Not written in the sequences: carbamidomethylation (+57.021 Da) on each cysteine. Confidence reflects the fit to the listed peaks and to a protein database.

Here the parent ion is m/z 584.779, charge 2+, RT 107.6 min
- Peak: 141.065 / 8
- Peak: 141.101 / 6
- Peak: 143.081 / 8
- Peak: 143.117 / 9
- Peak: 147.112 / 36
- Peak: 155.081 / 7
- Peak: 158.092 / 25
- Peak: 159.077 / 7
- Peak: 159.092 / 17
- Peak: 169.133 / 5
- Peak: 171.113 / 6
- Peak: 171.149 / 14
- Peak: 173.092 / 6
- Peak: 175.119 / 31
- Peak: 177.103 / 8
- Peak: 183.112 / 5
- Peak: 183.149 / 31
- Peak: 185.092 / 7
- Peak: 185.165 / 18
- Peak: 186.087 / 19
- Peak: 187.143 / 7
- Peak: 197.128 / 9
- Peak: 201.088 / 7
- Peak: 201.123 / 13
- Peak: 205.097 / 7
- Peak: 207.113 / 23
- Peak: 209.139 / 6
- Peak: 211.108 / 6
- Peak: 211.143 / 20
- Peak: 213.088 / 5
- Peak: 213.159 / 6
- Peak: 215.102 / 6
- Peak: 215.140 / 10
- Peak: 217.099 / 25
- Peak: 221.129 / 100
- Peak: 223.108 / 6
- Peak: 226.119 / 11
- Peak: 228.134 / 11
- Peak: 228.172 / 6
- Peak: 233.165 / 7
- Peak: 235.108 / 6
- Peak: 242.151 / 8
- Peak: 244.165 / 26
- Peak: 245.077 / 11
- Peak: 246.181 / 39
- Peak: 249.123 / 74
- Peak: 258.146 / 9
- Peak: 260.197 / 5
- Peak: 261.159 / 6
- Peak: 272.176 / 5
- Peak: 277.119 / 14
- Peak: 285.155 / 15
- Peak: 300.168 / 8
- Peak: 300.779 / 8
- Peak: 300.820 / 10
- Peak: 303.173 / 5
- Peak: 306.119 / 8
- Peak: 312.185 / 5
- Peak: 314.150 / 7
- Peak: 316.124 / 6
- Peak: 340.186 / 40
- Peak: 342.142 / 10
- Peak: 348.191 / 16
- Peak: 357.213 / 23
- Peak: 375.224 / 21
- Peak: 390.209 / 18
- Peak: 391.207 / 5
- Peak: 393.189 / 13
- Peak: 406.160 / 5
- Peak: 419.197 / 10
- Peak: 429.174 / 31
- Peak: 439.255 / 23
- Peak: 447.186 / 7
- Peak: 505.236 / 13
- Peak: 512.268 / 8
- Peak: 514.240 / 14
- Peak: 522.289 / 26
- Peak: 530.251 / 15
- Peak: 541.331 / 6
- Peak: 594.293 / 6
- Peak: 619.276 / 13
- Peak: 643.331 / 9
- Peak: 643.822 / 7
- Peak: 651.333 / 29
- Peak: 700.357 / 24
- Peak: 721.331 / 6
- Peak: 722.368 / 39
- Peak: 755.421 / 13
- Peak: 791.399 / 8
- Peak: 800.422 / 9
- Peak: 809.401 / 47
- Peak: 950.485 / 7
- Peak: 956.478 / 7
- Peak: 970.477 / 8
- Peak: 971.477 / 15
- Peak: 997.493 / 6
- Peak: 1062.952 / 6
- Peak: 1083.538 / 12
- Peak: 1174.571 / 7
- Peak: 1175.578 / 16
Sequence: (-17.03)-QTFSAEFEVK
Estimated probability: 99%
Elemental formula: C54H77N11O18; Monoisotopic mass: 1167.5448 Da; Bond coverage: 8 of 9; Taxon: Rattus norvegicus
Annotated peaks: y1 (147.112) | y2 (246.181) | y3 (375.224) | y4 (522.289) | y5 (651.333) | y6 (722.368) | y7 (809.401) | y8 (956.478) | b2 (213.088) | b4 (447.186) | y2-H2O (228.172) | y3-H2O (357.213) | y7-H2O (791.399) | b3-H2O (342.142) | b4-H2O (429.174) | a2 (185.092) | EFE internal (406.160)

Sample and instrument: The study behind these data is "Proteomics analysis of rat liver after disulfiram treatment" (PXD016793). Biological source: Rattus norvegicus. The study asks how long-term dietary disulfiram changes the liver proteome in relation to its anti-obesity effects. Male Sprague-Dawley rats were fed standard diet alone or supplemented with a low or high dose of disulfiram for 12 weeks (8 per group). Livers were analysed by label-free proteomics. The sample: strain: Sprague-Dawley; material: liver; treatment: none (standard diet alone); dose: 0 mg/kg body weight; medium: standard diet; time: 12 weeks. Peptides were produced with trypsin as the protease. Note that the data were acquired on Q Exactive with HCD fragmentation.